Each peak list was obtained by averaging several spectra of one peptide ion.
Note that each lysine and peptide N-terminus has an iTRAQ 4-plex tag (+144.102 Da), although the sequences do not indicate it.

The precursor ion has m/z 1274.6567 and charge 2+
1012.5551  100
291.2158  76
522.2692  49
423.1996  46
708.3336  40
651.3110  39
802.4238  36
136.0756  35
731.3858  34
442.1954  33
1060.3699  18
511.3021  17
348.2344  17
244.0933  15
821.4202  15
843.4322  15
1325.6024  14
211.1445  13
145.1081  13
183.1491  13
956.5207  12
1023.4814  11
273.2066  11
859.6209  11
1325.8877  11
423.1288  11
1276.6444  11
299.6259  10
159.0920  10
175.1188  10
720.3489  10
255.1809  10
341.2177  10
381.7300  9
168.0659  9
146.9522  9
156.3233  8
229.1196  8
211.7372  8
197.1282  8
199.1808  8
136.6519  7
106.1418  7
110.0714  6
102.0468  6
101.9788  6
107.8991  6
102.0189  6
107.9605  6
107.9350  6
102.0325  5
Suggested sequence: DYVEGLSDSVDLVPIAGYYGK
Est. probability: 99%
Modifications: only the fixed ones
Intensity explained: 64%
Order not shown by the fragments: D1-Y2, S7-D8, S9-V13, P14-I15, G17-Y18
Peak annotations:
1012.5551  100 = y8
291.2158  76 = y1
522.2692  49 = b3
423.1996  46 = b2
708.3336  40 = b5
651.3110  39 = b4
802.4238  36 = y6
136.0756  35 = Y immonium
731.3858  34 = y5
442.1954  33 = unknown
1060.3699  18 = unknown
511.3021  17 = y3
348.2344  17 = y2
244.0933  15 = unknown
821.4202  15 = b6
843.4322  15 = unknown
1325.6024  14 = unknown
211.1445  13 = internal PI
145.1081  13 = intact tag
183.1491  13 = internal PI-CO
956.5207  12 = unknown
1023.4814  11 = b8
273.2066  11 = y1-H2O
859.6209  11 = unknown
1325.8877  11 = unknown
423.1288  11 = unknown
1276.6444  11 = unknown
299.6259  10 = unknown
159.0920  10 = unknown
175.1188  10 = unknown
720.3489  10 = unknown
255.1809  10 = unknown
341.2177  10 = unknown
381.7300  9 = unknown
168.0659  9 = unknown
146.9522  9 = unknown
156.3233  8 = unknown
229.1196  8 = internal VE
211.7372  8 = unknown
197.1282  8 = internal VP
199.1808  8 = unknown
136.6519  7 = unknown
106.1418  7 = unknown
110.0714  6 = unknown
102.0468  6 = unknown
101.9788  6 = unknown
107.8991  6 = unknown
102.0189  6 = unknown
107.9605  6 = unknown
107.9350  6 = unknown
102.0325  5 = unknown

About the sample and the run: Species: Plasmodium falciparum. The method of fragmentation was HCD.